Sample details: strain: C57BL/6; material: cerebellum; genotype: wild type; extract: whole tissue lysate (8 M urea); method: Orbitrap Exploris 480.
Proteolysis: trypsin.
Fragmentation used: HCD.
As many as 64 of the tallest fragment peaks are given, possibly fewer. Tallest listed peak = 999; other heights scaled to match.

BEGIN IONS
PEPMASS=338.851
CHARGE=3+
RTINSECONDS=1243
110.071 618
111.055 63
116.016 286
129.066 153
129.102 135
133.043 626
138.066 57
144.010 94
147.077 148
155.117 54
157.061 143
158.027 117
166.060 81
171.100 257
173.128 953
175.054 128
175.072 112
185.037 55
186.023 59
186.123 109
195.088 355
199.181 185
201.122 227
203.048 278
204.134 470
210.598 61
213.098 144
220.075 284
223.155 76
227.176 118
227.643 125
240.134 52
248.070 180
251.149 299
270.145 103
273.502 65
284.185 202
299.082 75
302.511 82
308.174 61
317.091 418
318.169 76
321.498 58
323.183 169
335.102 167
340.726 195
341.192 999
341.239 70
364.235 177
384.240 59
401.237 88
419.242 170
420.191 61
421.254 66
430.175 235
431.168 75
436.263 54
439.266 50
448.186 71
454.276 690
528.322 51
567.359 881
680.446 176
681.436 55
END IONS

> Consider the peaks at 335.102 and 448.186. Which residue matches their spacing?
The spacing comes out at 113.084. That corresponds to leucine or isoleucine (L/I), residue mass 113.084.

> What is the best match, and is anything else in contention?
* C[Carbamidomethyl]SSILLHGK, 0.99

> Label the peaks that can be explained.
* 204.134 = y2
* 341.192 = y3
* 171.100 = y3^2
* 454.276 = y4
* 227.643 = y4^2
* 567.359 = y5
* 284.185 = y5^2
* 680.446 = y6
* 340.726 = y6^2
* 384.240 = y7^2
* 248.070 = b2
* 335.102 = b3
* 448.186 = b4
* 129.102 = y1-H2O
* 186.123 = y2-H2O
* 323.183 = y3-H2O
* 419.242 = y8-NH3^2
* 317.091 = b3-H2O
* 430.175 = b4-H2O
* 133.043 = a1
* 220.075 = a2
* 420.191 = a4
* 147.077 = SS-CO internal
* 157.061 = SS-H2O internal
* 173.128 = SI-CO internal
* 175.072 = SS internal
* 195.088 = HG internal
* 199.181 = IL-CO internal
* 201.122 = SI internal
* 223.155 = LH-CO internal
* 227.176 = IL internal
* 251.149 = LH internal
* 308.174 = LHG internal
* 364.235 = LLH internal
* 401.237 = SSIL internal
* 421.254 = LLHG internal
* 110.071 = immonium H

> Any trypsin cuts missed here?
Count: 0.

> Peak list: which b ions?
b2, b3 and b4.

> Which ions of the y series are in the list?
y2, y3, y4, y5, y6 and y7.